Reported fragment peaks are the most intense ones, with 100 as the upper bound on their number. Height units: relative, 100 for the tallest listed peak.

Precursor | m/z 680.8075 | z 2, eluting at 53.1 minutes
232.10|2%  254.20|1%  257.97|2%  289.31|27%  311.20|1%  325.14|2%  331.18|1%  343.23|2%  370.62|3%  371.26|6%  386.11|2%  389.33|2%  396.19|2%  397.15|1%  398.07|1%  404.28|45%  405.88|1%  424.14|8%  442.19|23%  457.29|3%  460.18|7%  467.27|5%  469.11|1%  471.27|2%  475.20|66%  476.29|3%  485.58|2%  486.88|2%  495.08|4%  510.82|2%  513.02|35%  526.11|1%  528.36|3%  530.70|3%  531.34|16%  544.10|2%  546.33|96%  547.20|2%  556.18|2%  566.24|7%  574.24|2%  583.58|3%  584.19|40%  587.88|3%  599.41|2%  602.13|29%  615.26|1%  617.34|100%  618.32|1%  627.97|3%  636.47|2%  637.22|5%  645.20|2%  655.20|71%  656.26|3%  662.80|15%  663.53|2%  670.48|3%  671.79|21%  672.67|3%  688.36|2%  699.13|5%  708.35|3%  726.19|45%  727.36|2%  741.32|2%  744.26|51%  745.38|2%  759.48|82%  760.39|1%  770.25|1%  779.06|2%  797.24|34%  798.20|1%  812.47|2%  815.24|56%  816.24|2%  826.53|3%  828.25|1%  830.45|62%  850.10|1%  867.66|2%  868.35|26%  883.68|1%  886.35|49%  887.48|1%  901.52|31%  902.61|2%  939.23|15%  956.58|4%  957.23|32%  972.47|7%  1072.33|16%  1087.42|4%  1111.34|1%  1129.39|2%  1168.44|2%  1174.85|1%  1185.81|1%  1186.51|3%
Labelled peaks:
232.10: y2 +GR
289.31: y3 +G
404.28: y4 +D
475.20: y5 +A
546.33: y6 +A
617.34: y7 +A
688.36: y8 +A
759.48: y9 +A
830.45: y10 +A
901.52: y11 +A
972.47: y12 +A
486.88: y12(2+)
1087.42: y13 +D
587.88: y14(2+) +S
460.18: b5
531.34: b6 +A
602.13: b7 +A
744.26: b9 +AA
815.24: b10 +A
886.35: b11 +A
957.23: b12 +A
1072.33: b13 +D
1186.51: b15 +GG
457.29: y5-H2O
528.36: y6-H2O
599.41: y7-H2O
670.48: y8-H2O
812.47: y10-H2O
442.19: b5-H2O
584.19: b7-H2O
868.35: b11-H2O
939.23: b12-H2O
1168.44: b15-H2O
671.79: precursor-H2O(2+)
476.29: y5 M+1
547.20: y6 M+1
618.32: y7 M+1
745.38: b9 M+1
760.39: y9 M+1
816.24: b10 M+1
887.48: b11 M+1
902.61: y11 M+1
Peptide candidates:
1. EGSDAAAAAAAADGGR	0.99
Elemental formula: C52H85N19O24
Precursor mass error: -0.8 ppm
Explained intensity: 74%
Bond coverage: 14 of 15
Organism: Trichonephila clavipes
Precursor neutral mass: 1359.600 Da
Order taken from the database: E1-G2

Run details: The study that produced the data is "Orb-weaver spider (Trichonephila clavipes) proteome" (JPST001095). This sample is of Trichonephila clavipes origin. The sample: material: dragline silk. For digestion, trypsin was used. Run on LTQ Orbitrap. Fragment m/z values are accurate only to about 0.5.